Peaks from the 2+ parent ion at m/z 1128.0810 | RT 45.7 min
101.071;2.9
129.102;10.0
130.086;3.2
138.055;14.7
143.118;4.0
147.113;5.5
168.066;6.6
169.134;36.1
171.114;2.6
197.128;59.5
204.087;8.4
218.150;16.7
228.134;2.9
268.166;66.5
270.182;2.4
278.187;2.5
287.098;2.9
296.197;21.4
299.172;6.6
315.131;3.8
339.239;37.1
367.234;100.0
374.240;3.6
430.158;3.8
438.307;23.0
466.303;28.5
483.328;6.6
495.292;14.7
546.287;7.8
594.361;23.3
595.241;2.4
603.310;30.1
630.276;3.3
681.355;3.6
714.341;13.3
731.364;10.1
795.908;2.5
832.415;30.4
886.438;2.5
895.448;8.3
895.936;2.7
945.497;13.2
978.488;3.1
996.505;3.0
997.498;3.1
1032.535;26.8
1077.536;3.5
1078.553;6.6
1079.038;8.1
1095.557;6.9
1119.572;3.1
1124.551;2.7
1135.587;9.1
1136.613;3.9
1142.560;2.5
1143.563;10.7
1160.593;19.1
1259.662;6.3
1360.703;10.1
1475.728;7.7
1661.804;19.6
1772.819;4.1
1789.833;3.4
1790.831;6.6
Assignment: VPVAVQGEDTVQSLTQGD(cam)GVAK
Confidence: likely
Also possible: none in contention
Identified fragments:
| m/z | ion |
|---|---|
| 147.113 | y1 |
| 218.150 | y2 |
| 374.240 | y4 |
| 546.287 | y5 |
| 603.310 | y6 |
| 731.364 | y7 |
| 832.415 | y8 |
| 945.497 | y9 |
| 1032.535 | y10 |
| 1160.593 | y11 |
| 1259.662 | y12 |
| 1360.703 | y13 |
| 1475.728 | y14 |
| 1661.804 | y16 |
| 1789.833 | y17 |
| 1078.553 | y21^2 |
| 197.128 | b2 |
| 296.197 | b3 |
| 367.234 | b4 |
| 466.303 | b5 |
| 594.361 | b6 |
| 895.448 | b9 |
| 996.505 | b10 |
| 1095.557 | b11 |
| 129.102 | y1-18 |
| 130.086 | y1-17 |
| 714.341 | y7-17 |
| 1143.563 | y11-17 |
| 1772.819 | y17-17 |
| 886.438 | y17-18^2 |
| 278.187 | b3-18 |
| 978.488 | b10-18 |
| 169.134 | a2 |
| 339.239 | a4 |
| 438.307 | a5 |
| 1119.572 | precursor-17^2 |
| 143.118 | internal VA-28 |
| 171.114 | internal VA |
| 228.134 | internal VQ |
| 268.166 | internal PVA |
| 270.182 | internal VAV |
| 287.098 | internal GD(cam)G |
| 299.172 | internal AVQ |
| 315.131 | internal QGE |
| 430.158 | internal QGED |
| 495.292 | internal PVAVQ |
| 101.071 | immonium Q |
| 1790.831 | y17 iso1 |

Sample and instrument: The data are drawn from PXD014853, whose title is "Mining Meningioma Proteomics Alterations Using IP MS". The sample material stems from Homo sapiens. Recorded for this sample: material: brain tumor tissue lysate; treatment: immunoprecipitation with anti-ANXA2 antibody; extract: ANXA2 immunoprecipitate, SDS-PAGE separated. Cleavage enzyme: trypsin. The spectra come from Q Exactive, and fragmentation was by HCD.